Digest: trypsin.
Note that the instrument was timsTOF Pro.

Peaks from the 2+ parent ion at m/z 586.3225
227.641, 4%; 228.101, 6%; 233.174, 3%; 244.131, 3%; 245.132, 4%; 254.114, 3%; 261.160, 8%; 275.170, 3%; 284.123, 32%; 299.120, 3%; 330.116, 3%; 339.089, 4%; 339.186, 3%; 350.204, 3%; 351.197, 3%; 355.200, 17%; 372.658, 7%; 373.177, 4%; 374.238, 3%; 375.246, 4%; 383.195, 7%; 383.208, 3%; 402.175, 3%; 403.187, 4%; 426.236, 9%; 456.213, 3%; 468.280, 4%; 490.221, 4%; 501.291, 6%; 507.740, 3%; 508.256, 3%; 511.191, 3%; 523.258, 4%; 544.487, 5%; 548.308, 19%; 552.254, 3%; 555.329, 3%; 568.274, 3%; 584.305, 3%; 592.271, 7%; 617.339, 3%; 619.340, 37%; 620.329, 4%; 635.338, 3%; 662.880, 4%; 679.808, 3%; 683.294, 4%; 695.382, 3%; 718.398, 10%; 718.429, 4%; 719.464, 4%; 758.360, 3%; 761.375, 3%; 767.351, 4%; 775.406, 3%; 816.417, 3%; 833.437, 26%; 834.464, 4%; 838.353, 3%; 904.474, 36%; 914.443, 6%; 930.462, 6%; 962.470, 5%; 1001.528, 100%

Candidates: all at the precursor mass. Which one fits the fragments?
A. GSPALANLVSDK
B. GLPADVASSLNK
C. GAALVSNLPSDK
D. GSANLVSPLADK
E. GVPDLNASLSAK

GLPADVASSLNK, option B.

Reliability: 99%
Peak labels: 261.160: y2, 374.238: y3, 548.308: y5, 619.340: y6, 718.398: y7, 833.437: y8, 904.474: y9, 1001.528: y10, 244.131: y2-17, 351.197: y7-17(2+), 816.417: y8-17, 284.123: int(PAD), 383.195: int(PADV)